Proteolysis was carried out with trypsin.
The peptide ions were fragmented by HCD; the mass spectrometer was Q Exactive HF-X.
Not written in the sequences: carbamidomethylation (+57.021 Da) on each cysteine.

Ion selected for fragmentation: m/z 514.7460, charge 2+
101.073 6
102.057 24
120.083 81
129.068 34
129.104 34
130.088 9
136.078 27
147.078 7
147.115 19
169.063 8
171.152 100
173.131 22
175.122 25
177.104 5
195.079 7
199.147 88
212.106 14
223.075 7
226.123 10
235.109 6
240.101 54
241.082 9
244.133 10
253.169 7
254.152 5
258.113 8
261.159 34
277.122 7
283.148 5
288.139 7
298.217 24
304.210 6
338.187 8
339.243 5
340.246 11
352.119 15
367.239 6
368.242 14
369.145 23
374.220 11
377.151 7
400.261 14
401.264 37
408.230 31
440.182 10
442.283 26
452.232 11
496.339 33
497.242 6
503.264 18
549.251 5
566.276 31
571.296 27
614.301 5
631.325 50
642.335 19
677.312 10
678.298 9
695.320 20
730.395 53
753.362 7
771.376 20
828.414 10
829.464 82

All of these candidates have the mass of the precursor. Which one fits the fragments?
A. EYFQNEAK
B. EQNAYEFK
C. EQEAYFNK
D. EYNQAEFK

Option: C; peptide: EQEAYFNK.

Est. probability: 99%
Marked peaks:
| m/z | ion |
|---|---|
| 101.073 | imm. Q |
| 102.057 | a1 |
| 120.083 | imm. F |
| 129.104 | y1-H2O |
| 130.088 | y1-NH3 |
| 136.078 | imm. Y |
| 147.115 | y1 |
| 240.101 | b2-H2O |
| 241.082 | b2-NH3 |
| 244.133 | y2-NH3 |
| 258.113 | b2 |
| 261.159 | y2 |
| 369.145 | b3-H2O |
| 408.230 | y3 |
| 440.182 | b4-H2O |
| 571.296 | y4 |
| 642.335 | y5 |
| 753.362 | y6-H2O |
| 771.376 | y6 |
Further peaks fit a co-eluting peptide: VVVVQEAQR (2+), giving y1 175.122, b2 199.147, b3 298.217, y3 374.220, y4 503.264, y5 631.325, y6 730.395, y7 829.464